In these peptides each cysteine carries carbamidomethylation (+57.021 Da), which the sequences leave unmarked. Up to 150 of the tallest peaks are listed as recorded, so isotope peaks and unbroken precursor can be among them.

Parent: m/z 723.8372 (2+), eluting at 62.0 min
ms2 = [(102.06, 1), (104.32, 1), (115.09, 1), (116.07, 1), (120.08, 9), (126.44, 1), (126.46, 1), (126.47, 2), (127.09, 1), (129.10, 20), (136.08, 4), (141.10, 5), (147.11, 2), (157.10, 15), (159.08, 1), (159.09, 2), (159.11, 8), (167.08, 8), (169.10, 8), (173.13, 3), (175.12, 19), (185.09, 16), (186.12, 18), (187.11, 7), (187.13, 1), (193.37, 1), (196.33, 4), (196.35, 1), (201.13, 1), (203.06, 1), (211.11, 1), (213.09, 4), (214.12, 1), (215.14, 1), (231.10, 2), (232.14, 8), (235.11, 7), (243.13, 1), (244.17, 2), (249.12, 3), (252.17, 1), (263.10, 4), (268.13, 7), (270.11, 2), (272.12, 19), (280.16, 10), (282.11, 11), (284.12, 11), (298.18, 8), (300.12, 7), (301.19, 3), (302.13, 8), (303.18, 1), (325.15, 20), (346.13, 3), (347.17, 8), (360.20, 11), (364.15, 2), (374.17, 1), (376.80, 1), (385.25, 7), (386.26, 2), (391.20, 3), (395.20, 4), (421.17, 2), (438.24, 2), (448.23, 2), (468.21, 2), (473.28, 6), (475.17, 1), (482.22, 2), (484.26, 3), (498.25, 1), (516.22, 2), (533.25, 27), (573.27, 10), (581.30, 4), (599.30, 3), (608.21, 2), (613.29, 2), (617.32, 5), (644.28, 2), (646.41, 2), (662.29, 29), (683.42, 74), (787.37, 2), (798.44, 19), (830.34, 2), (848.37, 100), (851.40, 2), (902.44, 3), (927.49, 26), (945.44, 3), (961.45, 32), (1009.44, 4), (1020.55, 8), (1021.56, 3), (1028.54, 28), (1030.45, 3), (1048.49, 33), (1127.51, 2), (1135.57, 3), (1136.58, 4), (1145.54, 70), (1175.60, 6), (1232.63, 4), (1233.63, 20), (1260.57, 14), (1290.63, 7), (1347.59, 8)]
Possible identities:
  VSDPSIWEWGDR - 99%
Mods: none | Chemical formula: C65H91N17O21 | Calculated mass: 1445.6575 Da | Matched intensity: 53% | Backbone bonds with an ion: 10 of 11 | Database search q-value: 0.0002 | Taxon: Sordaria macrospora | Precursor neutral mass: 1445.660 Da | Cleavage: one end was not made by the enzyme | Stretches of unproven order: G10-D11
Peak labels: 102.06 immonium E, 157.10 internal PS-CO, 159.09 immonium W, 159.11 a2, 167.08 internal PS-H2O, 169.10 b2-H2O, 175.12 y1, 185.09 internal PS, 187.11 b2, 203.06 internal SD, 213.09 internal DP, 280.16 internal PSI-H2O, 282.11 internal SDP-H2O, 284.12 b3-H2O, 298.18 internal PSI, 300.12 internal SDP, 302.13 b3, 347.17 y3, 468.21 b5-H2O, 484.26 internal PSIW, 516.22 y4-NH3, 533.25 y4, 573.27 y9++, 581.30 b6-H2O, 599.30 b6, 644.28 y5-H2O, 662.29 y5, 848.37 y6, 961.45 y7, 1048.49 y8, 1145.54 y9, 1260.57 y10, 1347.59 y11

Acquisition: Organism: Sordaria macrospora. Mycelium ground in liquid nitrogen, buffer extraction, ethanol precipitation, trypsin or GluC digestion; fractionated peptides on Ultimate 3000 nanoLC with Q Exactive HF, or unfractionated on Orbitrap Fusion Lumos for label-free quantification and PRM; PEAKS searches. Recorded for this sample: strain: R19027 (wild type); genotype: wild type; genome: PRJNA391581; material: mycelium; time: 7 days; medium: BMM liquid medium; method: trypsin digestion, pH 8. Digestion enzyme: trypsin.